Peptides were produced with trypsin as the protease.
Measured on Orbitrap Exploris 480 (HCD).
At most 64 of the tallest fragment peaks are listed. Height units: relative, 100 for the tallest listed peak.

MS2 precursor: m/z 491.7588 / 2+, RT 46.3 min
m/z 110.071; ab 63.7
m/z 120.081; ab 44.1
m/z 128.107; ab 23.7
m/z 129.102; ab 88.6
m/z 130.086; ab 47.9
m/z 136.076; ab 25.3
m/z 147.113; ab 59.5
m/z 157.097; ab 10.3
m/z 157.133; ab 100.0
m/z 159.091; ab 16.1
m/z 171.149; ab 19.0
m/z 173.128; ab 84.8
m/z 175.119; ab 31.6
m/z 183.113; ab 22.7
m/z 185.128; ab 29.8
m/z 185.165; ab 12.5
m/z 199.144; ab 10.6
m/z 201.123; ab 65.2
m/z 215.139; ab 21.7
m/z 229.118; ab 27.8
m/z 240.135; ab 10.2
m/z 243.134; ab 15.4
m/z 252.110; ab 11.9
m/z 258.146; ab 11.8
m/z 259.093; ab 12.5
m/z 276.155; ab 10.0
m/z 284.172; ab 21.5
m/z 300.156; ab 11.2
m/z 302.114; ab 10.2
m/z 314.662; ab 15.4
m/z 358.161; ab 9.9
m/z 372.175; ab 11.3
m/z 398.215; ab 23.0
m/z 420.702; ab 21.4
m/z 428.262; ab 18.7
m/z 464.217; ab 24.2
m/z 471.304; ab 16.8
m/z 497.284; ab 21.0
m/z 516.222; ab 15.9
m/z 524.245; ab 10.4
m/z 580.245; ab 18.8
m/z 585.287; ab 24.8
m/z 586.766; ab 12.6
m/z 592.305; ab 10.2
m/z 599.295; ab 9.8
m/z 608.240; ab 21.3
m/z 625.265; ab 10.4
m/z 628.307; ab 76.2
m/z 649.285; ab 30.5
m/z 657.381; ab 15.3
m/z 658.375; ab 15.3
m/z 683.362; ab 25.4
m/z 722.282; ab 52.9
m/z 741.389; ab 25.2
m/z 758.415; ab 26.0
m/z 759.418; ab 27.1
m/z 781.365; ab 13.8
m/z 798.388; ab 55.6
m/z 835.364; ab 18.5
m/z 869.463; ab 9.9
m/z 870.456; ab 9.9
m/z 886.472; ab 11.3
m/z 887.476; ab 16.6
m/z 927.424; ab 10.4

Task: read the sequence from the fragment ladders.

The neutral mass calculated from the precursor m/z 491.7588 and charge 2+ is 981.503 Da.

Take water plus a proton (19.018) as the start and read the y series from the C-terminus:
y1 147.113: +128.095 = K
y2 284.172: +137.059 = H
y3 398.215: +114.043 = N
y4 497.284: +99.069 = V
y5 683.362: +186.078 = W
y6 798.388: +115.026 = D
The gap from the last y ion to the whole peptide (MH+) is 184.12, which corresponds to possibly A + L/I (order not shown)

Beginning at a proton (1.007), read the b ions from the N-terminus:
b2 185.128: +184.121 = possibly A + L/I (order not shown)
b3 300.156: +115.028 = D

Combined: (184.121 Da)DWVNHK. These steps give only the mass of each gap.

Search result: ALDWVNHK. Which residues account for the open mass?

AL weighs 184.121, for the gap of 184.121.
The whole peptide comes to 981.503 Da, against 981.503 measured.

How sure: 0.99
Ion assignments: 110.07 imm. H, 129.10 y(1)-H2O, 130.09 y(1)-NH3, 147.11 y(1), 157.13 a(2), 159.09 imm. W, 185.13 b(2), 284.17 y(2), 300.16 b(3), 398.22 y(3), 497.28 y(4), 683.36 y(5), 781.37 y(6)-NH3, 798.39 y(6)